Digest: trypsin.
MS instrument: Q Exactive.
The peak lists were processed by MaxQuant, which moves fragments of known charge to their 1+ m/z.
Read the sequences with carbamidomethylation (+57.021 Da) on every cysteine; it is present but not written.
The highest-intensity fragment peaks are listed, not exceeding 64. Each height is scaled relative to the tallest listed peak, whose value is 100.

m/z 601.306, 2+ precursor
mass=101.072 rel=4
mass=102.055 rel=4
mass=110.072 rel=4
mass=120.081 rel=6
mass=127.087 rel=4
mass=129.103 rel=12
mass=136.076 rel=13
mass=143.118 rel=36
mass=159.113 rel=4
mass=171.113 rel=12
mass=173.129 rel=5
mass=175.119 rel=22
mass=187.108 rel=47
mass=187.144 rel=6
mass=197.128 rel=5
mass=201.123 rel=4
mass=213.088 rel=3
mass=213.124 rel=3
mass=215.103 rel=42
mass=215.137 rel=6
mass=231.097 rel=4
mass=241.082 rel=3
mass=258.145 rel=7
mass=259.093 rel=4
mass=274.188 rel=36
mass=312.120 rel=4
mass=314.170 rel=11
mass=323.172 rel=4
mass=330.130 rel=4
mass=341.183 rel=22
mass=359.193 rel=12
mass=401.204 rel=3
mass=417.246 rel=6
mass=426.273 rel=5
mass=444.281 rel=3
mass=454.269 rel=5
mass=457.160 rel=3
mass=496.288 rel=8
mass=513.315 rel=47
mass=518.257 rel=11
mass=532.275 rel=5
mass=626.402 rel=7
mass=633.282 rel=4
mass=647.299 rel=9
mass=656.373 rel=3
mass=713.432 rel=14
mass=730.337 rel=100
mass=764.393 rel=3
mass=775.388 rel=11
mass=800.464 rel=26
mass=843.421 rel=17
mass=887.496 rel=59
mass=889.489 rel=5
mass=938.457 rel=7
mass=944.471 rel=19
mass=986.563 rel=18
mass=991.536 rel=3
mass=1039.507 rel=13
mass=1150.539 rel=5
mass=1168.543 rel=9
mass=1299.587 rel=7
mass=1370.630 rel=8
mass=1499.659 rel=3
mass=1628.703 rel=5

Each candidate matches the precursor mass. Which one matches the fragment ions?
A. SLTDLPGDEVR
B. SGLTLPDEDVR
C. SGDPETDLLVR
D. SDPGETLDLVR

Answer: B

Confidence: 99%
Annotation: 102.055: E immonium, 175.119: y1, 258.145: b3, 274.188: y2, 341.183: b4-H2O, 359.193: b4, 454.269: b5-H2O, 457.160: int PDED, 518.257: y4, 633.282: y5, 730.337: y6, 843.421: y7, 944.471: y8